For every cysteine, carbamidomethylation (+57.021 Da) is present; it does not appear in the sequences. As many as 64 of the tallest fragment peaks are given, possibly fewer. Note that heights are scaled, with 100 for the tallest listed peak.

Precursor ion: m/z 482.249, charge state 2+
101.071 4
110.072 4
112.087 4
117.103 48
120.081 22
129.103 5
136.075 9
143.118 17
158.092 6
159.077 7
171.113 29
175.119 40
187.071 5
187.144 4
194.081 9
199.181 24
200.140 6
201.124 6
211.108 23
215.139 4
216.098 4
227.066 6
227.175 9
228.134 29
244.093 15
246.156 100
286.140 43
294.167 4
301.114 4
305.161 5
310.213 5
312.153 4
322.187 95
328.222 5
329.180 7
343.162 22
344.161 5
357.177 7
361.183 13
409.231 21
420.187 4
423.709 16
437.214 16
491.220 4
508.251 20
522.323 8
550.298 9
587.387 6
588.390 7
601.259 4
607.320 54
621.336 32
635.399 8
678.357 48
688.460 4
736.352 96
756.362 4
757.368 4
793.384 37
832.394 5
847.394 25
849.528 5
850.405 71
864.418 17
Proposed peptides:
1) LGDAGIDFR, probability 0.99
Formula: C42H66N12O14
Theoretical neutral mass: 962.4821 Da
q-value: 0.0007
Source protein: Non-ribosomal peptide synthetase, putative (BTH_I2417, Q2SVW1)
Residues whose order the peaks leave open: none
Peak labels: 112.087 -> R-NH3 immonium, 120.081 -> F immonium, 143.118 -> a2, 158.092 -> y1-NH3, 159.077 -> internal DA-CO, 171.113 -> b2, 175.119 -> y1, 187.071 -> internal DA, 244.093 -> internal GDA, 286.140 -> b3, 301.114 -> internal GDAG, 305.161 -> y2-NH3, 322.187 -> y2, 329.180 -> a4, 357.177 -> b4, 420.187 -> y3-NH3, 437.214 -> y3, 550.298 -> y4, 607.320 -> y5, 678.357 -> y6, 793.384 -> y7, 832.394 -> y8-H2O, 850.405 -> y8

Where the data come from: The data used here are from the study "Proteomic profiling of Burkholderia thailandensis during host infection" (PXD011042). Species in the dataset: Homo sapiens and Burkholderia thailandensis. Sample details: extract: total lysate (input); fraction: gel band 9. Digestion of the proteins employed trypsin. Instrument for these spectra: Q Exactive.